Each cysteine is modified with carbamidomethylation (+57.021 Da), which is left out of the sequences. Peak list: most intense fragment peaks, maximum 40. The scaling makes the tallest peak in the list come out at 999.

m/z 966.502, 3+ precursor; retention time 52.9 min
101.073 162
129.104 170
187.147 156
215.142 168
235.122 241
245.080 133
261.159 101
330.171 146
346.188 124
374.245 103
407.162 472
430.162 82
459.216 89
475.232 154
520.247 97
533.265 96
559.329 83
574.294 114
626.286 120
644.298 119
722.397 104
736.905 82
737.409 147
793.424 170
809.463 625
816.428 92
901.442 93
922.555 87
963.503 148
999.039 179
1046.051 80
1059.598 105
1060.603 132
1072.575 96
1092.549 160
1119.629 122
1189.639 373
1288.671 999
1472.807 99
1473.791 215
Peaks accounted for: 261.159 is y3+ +GGK, 374.245 is y4+ +L, 559.329 is y6+ +GQ, 722.397 is y7+ +Y, 1119.629 is y11+, 999.039 is y20++, 1072.575 is y21++ +F, 1189.639 is y23++ +PH, 407.162 is b3+ +YDQ, 520.247 is b4+ +I, 129.104 is y1-H2O+, 330.171 is int(TVE), 101.073 is imm. Q
Best hit: YDQIPHFPVSTVEGHAGQLVYGQLGGK
Chance of being right: 90%
Runners-up: none in contention
Elemental formula: C132H197N35O39
Bonds covered: 9 of 26
Protein: Purine nucleoside phosphorylase (RAK27_17435, A0AAW9K6X1)
Location: 49-75
Organism: Carnobacterium maltaromaticum
Measured neutral mass: 2896.484 Da
Order not shown by the fragments: Y1-Q3, P5-H6, P8-A16, G17-V20, G22-Q23, G25-K27

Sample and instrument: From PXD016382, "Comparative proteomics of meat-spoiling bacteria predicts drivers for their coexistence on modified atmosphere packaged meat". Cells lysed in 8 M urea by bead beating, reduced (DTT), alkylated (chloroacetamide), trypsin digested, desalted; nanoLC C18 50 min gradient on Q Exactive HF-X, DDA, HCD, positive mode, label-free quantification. Sample details: material: bacterial cells; medium: meat simulation medium; time: exponential growth phase. The peptides come from proteins digested with trypsin. Acquisition: HCD on Q Exactive HF-X.